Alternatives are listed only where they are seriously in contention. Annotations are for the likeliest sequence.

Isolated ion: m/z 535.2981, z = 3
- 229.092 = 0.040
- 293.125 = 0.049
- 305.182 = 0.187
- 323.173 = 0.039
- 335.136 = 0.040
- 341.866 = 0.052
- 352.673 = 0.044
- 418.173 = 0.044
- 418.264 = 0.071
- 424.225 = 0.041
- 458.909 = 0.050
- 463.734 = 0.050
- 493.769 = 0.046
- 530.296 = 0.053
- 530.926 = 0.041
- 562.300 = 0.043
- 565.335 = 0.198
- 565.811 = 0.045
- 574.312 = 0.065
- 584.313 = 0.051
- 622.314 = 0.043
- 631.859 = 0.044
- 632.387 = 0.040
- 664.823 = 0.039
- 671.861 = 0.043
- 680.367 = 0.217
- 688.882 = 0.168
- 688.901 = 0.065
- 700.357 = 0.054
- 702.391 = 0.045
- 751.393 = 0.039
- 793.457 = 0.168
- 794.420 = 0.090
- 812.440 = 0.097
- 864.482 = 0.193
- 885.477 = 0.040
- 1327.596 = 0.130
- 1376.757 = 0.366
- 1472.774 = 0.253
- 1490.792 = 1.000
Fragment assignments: y3 +ASK (305.182), y4 +I (418.264), y5 +F (565.335), y6 +D (680.367), y8 +AL (864.482), y11^2+ +VNK(cam) (631.859), y12 +N (1376.757), y12^2+ (688.882), y13 +N (1490.792), y13-H2O (1472.774), b4-NH3 (424.225), b7-NH3 (794.420), NN internal (229.092)
Putative peptide: INNVNK(cam)ALDFIASK, 0.70; alternatively another sequence or form, 0.30

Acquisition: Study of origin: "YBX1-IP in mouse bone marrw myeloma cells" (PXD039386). Organism of origin: Mus musculus. Sample details: material: bone marrow myeloma cells; treatment: immunoprecipitation with anti-YBX1 antibody; extract: YBX1 immunoprecipitate, in-gel trypsin digest. Digestion of the proteins employed trypsin. Run on Q Exactive HF, fragmented with CID.